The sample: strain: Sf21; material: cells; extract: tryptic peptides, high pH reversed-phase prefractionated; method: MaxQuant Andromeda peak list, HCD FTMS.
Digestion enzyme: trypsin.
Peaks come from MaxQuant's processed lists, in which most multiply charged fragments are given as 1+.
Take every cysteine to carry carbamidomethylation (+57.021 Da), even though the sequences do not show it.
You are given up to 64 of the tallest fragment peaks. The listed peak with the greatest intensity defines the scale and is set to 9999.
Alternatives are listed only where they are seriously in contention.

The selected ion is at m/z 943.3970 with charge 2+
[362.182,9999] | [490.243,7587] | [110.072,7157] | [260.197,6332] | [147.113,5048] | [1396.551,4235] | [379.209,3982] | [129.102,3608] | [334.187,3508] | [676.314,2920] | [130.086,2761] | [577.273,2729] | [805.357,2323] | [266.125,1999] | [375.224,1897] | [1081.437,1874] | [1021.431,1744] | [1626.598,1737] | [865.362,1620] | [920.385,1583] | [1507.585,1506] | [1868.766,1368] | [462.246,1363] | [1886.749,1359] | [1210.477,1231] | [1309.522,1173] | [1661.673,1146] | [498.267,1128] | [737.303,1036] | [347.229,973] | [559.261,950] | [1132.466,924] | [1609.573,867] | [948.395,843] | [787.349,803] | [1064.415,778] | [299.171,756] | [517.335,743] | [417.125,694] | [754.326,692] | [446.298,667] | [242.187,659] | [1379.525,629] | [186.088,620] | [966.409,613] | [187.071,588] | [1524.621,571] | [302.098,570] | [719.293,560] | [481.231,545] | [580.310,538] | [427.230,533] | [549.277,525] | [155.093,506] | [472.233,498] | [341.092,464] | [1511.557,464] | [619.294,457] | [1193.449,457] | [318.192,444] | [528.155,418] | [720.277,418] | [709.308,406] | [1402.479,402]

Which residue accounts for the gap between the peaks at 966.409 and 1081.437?
The distance between the peaks is 115.028, which fits the residue mass of aspartate (D), 115.027.

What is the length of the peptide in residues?
It contains 16 residues.

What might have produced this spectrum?
[Gln->pyro-Glu]-QLHQSCQTDEGEDDLK - 0.99

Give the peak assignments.
Imm-H (110.072); y1-H2O (129.102); y1-NH3 (130.086); y1 (147.113); EG internal (187.071); y2-H2O (242.187); y2 (260.197); HQ internal (266.125); DEG internal (302.098); a3 (334.187); b3 (362.182); y3 (375.224); LHQ internal (379.209); GEDD internal (417.125); a4 (462.246); b4-H2O (472.233); b4 (490.243); a5 (549.277); b5-H2O (559.261); b5 (577.273); y5 (619.294); y6 (676.314); a6 (709.308); b6-H2O (719.293); b6-NH3 (720.277); b6 (737.303); y7-H2O (787.349); y7 (805.357); b7 (865.362); y8 (920.385); b8-H2O (948.395); b8 (966.409); y9 (1021.431); b9-NH3 (1064.415); b9 (1081.437); y10-NH3 (1132.466); b10-NH3 (1193.449); b10 (1210.477); y11 (1309.522); b12-NH3 (1379.525); b12 (1396.551); y13-NH3 (1507.585); b13 (1511.557); y13 (1524.621); b14-NH3 (1609.573); b14 (1626.598); y14 (1661.673)

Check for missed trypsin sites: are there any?
The peptide contains none.